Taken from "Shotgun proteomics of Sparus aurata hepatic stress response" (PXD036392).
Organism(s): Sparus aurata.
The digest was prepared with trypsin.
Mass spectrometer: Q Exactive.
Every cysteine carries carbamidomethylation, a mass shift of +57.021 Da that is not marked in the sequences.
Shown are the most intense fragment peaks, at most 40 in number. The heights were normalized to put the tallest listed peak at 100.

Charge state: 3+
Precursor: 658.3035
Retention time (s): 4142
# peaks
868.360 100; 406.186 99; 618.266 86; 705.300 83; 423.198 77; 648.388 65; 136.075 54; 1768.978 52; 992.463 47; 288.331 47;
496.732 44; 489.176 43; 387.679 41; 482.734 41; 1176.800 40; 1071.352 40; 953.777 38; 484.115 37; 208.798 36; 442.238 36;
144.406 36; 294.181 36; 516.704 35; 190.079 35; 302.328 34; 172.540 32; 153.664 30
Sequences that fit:
1. N[Deamidated]GVEHVHAFIYSPDACR - 0.80
2. other - 0.20
Precursor neutral mass: 1971.889 Da
Fragment ions: 136.075 immonium Y, 387.679 b7 2+, 406.186 y3, 423.198 b8 2+, 496.732 b9 2+, 618.266 y5, 705.300 y6, 868.360 y7, 992.463 b9